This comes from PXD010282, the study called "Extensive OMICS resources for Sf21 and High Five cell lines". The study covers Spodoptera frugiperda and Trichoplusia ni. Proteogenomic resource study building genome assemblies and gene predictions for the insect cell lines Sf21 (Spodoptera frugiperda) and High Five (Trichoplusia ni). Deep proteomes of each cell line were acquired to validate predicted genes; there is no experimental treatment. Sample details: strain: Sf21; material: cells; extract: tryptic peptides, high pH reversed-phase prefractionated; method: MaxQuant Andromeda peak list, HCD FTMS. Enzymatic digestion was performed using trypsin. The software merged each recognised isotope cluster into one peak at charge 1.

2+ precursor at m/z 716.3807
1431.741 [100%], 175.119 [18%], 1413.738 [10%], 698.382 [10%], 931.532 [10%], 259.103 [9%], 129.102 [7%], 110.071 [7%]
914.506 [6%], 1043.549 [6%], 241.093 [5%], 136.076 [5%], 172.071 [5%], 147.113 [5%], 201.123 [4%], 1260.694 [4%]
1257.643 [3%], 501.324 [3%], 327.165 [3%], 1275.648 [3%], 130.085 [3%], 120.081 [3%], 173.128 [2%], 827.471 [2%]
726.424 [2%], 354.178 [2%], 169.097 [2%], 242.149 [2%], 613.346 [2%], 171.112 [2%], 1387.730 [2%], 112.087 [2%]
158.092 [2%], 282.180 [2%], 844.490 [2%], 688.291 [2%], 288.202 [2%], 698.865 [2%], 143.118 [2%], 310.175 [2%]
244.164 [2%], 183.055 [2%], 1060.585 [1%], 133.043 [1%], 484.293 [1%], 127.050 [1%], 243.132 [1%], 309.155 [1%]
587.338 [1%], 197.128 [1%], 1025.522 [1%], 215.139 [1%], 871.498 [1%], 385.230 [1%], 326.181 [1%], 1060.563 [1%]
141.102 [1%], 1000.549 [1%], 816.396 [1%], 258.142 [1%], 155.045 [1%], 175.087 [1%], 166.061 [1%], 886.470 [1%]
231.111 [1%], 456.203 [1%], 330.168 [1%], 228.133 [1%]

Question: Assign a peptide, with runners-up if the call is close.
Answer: GNSLESTLEVARR
Posterior probability: 0.99

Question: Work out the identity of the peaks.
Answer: 112.087: imm R-NH3, 155.045: b2-NH3, 158.092: y1-NH3, 172.071: b2, 175.119: y1, 231.111: a3, 241.093: b3-H2O, 259.103: b3, 330.168: SLE internal, 354.178: b4-H2O, 385.230: y3-NH3, 484.293: y4-NH3, 501.324: y4, 587.338: y10++, 613.346: y5-NH3, 726.424: y6-NH3, 827.471: y7-NH3, 844.490: y7, 914.506: y8-NH3, 931.532: y8, 1043.549: y9-NH3, 1060.585: y9, 1257.643: b12, 1260.694: y11

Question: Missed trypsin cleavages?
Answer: The count is 1, after R12.

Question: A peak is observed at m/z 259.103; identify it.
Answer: m/z 259.103: b3, the first 3 residues (GNS), charge 1+.

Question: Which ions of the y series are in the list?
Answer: y1, y4, y7, y8, y9, y10 and y11.

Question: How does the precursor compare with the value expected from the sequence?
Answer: Taking 716.3812 as the calculated m/z, the error equals -0.6 ppm.